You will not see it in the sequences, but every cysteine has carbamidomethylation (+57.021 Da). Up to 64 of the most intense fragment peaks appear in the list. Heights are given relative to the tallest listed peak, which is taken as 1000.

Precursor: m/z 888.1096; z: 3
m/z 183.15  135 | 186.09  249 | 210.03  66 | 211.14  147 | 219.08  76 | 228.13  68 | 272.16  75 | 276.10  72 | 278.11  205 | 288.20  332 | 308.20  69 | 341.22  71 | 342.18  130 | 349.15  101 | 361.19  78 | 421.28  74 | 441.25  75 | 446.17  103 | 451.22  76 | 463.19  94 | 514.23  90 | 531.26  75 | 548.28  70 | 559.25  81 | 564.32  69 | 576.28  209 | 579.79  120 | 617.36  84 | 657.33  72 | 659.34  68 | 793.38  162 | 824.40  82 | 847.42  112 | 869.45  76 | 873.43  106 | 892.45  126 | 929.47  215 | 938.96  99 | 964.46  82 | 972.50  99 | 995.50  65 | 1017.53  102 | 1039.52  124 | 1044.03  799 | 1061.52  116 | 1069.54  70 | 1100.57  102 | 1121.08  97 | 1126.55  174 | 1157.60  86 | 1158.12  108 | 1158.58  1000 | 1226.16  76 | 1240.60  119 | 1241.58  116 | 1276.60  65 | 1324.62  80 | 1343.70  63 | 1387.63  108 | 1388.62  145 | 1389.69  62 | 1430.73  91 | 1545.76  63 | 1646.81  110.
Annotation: 288.20: y2, 617.36: y5, 1061.52: y9, 1158.58: y10, 579.79: y10^2+, 1343.70: y12, 1430.73: y13, 1545.76: y14, 1646.81: y15, 873.43: y16^2+, 938.96: y17^2+, 995.50: y18^2+, 1044.03: y19^2+, 1100.57: y20^2+, 1157.60: y21^2+, 186.09: b2, 349.15: b3, 463.19: b4, 576.28: b5, 446.17: b4-NH3, 559.25: b5-NH3, 548.28: a5, 183.15: internal-LP-CO, 211.14: internal-LP, 228.13: internal-NL, 278.11: internal-NY, 342.18: internal-PIM, 441.25: internal-PIMV, 657.33: internal-PIMVTD
Rank 1: ANYNLPIMVTDSGKPPMTN[+0.9840]ITDLR
Confidence: confident
Modified residues: deamidation on N19 | Monoisotopic mass: 2661.3142 Da | Error: -2.7 ppm | Share of listed intensity explained: 60% | Cleavages seen: 15 of 23 | Organism: Homo sapiens

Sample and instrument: The sample was taken from Homo sapiens. Experimental condition: material: lung tissue; clinical group: adjacent non-malignant lung tissue; method: nanoLC-MS/MS, Q Exactive Plus, data-dependent, label-free. Digested with trypsin. These are HCD spectra.